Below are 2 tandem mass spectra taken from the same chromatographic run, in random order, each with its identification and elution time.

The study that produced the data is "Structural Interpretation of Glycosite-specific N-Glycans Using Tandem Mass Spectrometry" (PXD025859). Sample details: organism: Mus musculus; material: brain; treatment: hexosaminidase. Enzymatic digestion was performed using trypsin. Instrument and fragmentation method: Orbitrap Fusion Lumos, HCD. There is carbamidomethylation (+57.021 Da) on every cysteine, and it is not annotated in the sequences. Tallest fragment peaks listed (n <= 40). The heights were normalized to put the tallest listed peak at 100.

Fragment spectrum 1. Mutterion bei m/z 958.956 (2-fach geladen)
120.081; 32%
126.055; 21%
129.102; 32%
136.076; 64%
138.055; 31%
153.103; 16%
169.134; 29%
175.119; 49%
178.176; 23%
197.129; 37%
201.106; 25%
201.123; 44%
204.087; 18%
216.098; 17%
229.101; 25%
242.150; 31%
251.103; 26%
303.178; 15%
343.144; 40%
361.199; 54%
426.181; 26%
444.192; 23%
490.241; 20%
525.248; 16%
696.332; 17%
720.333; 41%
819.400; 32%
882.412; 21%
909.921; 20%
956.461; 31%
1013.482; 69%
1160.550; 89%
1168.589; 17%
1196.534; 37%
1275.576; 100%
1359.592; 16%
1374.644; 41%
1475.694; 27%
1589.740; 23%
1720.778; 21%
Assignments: 175.119 (y1), 361.199 (y2), 490.241 (y3), 720.333 (y5), 819.400 (y6), 956.461 (y7), 1013.482 (y8), 1160.550 (y9), 1275.576 (y10), 1374.644 (y11), 1475.694 (y12), 1589.740 (y13), 1720.778 (y14), 197.129 (b2), 525.248 (b5-H2O), 169.134 (a2), 201.106 (int(PM-CO)), 201.123 (int(TV)), 216.098 (int(NT)), 229.101 (int(PM)), 343.144 (int(PMN)), 444.192 (int(PMNT)), 120.081 (Imm-F)
Putative peptide: VPMNTVDFGHVTEEWR (99%)
Elution time: 69.1 minutes

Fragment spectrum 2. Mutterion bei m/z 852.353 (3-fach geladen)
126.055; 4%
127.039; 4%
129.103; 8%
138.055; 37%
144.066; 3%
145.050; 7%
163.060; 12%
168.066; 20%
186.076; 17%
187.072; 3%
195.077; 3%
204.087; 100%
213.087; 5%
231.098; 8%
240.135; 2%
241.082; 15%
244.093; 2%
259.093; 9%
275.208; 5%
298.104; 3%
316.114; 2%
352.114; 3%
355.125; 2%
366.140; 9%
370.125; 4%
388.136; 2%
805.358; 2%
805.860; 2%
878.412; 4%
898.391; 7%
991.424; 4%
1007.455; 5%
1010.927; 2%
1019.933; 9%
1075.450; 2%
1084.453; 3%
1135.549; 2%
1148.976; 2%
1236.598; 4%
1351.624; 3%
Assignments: 275.208 (y2), 878.412 (y7), 1007.455 (y8), 1135.549 (y9), 1236.598 (y10), 1351.624 (y11), 805.358 (y13^2), 898.391 (y15^2), 991.424 (y17^2), 1019.933 (y18^2), 1084.453 (y19^2), 1148.976 (y20^2), 259.093 (b2), 388.136 (b3), 129.103 (y1-H2O), 1010.927 (y18-H2O^2), 1075.450 (y19-H2O^2), 241.082 (b2-H2O), 370.125 (b3-H2O), 231.098 (a2), 244.093 (int(EGG)), 298.104 (int(EEG-H2O)), 316.114 (int(EEG)), 805.860 (y13^2 isotope)
Putative peptide: EEEEGGEGEEEDTKESEEEEKK (99%)
Elution time: 26.0 minutes